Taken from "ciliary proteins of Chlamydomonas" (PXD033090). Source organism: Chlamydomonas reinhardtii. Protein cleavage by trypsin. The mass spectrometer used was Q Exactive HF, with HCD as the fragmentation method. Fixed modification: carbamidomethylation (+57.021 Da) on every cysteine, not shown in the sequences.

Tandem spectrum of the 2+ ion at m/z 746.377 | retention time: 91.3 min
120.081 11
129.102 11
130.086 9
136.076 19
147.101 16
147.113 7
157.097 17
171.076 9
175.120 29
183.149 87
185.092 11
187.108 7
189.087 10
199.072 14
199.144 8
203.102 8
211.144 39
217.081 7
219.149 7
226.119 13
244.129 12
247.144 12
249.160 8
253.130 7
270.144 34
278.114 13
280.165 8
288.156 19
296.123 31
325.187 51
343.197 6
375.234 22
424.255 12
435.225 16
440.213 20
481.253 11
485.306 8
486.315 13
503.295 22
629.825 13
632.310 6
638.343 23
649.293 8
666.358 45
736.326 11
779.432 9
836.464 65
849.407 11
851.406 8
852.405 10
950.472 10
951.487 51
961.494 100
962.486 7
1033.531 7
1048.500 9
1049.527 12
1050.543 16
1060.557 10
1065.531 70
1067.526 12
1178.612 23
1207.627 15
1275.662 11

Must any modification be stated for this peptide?
No, none.

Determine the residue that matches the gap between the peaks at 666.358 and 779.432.
Observed 113.074, residue mass 113.084, matched to leucine or isoleucine (L/I).

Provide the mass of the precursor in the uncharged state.
The m/z less the proton mass (1.00728), all multiplied by 2, is 1490.739 Da.

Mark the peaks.
y1 at 175.120, y3 at 375.234, y4 at 503.295, y5 at 666.358, y6 at 779.432, y7 at 836.464, y8 at 951.487, y9 at 1065.531, y10 at 1178.612, y11 at 1275.662, y11^2 at 638.343, b2 at 217.081, y9-NH3 at 1048.500, y11-NH3^2 at 629.825, b2-H2O at 199.072, b3-H2O at 296.123, a2 at 189.087, internal PLN at 325.187, internal PLND at 440.213, imm. Y at 136.076

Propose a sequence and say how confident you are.
ESPLNDGIYQSIR
Match confidence: confident

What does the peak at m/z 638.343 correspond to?
m/z 638.343 corresponds to y11^2, i.e. the last 11 residues (PLNDGIYQSIR), charge 2+.

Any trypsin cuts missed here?
No, none.